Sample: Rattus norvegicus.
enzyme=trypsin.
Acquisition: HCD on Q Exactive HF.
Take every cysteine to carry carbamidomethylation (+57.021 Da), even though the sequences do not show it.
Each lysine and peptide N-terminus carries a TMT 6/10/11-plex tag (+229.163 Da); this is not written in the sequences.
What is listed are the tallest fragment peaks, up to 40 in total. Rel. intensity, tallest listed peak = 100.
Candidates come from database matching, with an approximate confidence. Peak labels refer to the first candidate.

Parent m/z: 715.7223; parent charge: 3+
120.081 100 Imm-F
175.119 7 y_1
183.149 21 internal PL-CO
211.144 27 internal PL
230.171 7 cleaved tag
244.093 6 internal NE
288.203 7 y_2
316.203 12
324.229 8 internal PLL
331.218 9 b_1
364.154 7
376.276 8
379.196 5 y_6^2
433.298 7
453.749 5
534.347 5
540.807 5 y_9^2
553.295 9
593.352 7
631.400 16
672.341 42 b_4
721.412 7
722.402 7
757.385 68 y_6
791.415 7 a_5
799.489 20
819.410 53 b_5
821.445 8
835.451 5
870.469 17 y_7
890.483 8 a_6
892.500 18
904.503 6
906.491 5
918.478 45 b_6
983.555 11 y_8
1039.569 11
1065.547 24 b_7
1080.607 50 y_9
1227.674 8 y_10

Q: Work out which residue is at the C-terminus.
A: Arginine (R)

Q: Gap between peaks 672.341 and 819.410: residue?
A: They sit 147.069 apart, and that matches phenylalanine (F) (residue mass 147.068).

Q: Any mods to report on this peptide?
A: No, none.

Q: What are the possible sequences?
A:
- TPEDFVFPLLPNEELR | secure
Looks chimeric with: YSIQNAQAAFCFSETIPAPTGK (4+, m/z 715.63): y_1 376.276, y_2 433.298, y_3 534.347, b_3 593.352, y_4 631.400, b_4 721.412, y_6 799.489, b_5 835.451, b_6 906.491